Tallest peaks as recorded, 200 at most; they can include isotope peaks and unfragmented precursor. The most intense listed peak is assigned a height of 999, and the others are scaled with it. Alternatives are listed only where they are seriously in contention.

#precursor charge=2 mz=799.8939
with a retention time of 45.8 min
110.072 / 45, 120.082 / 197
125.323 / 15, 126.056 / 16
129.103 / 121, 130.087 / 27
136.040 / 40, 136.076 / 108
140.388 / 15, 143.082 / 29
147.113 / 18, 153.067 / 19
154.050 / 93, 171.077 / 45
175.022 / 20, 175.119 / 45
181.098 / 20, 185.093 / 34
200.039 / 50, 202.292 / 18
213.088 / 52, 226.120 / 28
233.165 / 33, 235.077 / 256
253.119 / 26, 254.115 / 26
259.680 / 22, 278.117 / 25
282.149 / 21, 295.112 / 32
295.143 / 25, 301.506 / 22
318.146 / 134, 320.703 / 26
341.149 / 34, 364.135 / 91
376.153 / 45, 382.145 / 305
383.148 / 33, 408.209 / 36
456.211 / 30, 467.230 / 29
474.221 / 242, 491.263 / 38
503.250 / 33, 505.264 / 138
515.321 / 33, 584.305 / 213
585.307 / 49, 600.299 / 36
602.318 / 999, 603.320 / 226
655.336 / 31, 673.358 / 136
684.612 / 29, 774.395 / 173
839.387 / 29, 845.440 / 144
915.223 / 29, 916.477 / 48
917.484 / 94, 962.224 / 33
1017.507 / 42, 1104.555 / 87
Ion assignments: 147.113 -> y(1), 408.209 -> y(4), 505.264 -> y(5), 602.318 -> y(6), 673.358 -> y(7), 774.395 -> y(8), 845.440 -> y(9), 916.477 -> y(10), 1104.555 -> y(12), 235.077 -> b(2), 382.145 -> b(3), 129.103 -> y(1)-H2O, 130.087 -> y(1)-NH3, 584.305 -> y(6)-H2O, 655.336 -> y(7)-H2O, 171.077 -> b(2)-CH4SO, 318.146 -> b(3)-CH4SO, 364.135 -> b(3)-H2O, 143.082 -> int AA, 185.093 -> int PS, 282.149 -> int PPS, 295.112 -> int M[Oxidation]F, 456.211 -> int PPSSS, 120.082 -> Imm-F, 383.148 -> b(3) 13C, 585.307 -> y(6)-H2O 13C, 603.320 -> y(6) 13C
Putative peptide: SM[Oxidation]FLSTAATAPPSSSK (0.99)
Modifications: oxidation on M2
Monoisotopic mass: 1597.7658 Da
Mass error: +4.7 ppm
Protein match: Serine/threonine-protein kinase PAK 6 (PAK6, Q9NQU5)
Protein's organism: Homo sapiens

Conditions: The sample is from Homo sapiens. Proteolysis: trypsin. The spectra were recorded with HCD fragmentation.